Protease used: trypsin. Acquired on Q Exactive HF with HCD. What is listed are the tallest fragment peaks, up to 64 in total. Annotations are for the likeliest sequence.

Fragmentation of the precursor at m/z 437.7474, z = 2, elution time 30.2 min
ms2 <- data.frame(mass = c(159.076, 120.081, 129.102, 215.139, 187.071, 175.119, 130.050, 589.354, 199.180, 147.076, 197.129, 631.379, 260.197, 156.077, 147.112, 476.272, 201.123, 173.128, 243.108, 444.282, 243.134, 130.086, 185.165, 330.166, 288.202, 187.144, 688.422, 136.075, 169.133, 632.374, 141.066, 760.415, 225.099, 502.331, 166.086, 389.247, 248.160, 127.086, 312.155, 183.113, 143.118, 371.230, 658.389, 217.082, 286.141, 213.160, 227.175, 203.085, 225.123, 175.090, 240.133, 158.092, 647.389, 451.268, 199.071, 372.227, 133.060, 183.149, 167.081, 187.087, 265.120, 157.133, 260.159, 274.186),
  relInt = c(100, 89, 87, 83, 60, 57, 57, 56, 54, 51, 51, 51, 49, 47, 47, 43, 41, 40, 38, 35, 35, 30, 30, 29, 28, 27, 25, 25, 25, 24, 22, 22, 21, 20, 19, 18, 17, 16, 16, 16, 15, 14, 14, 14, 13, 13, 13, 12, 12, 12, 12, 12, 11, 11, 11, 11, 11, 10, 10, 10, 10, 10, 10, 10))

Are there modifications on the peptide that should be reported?
No modifications to list.

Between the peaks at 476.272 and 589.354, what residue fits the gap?
The two peaks differ by 113.082; this matches leucine or isoleucine (L/I), residue mass 113.084.

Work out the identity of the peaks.
y1 147.112, y2 260.197, y4 476.272, y5 589.354, y6 688.422, b2 187.071, b3 286.141, y1-H2O 129.102, y1-NH3 130.086, y3-H2O 371.230, a2 159.076, LSE-H2O internal 312.155, LSE internal 330.166

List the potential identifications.
- DAVLSELK (secure, 99%)

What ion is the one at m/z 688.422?
m/z 688.422 is assigned as y6, that is, the last 6 residues (VLSELK), charge 1+.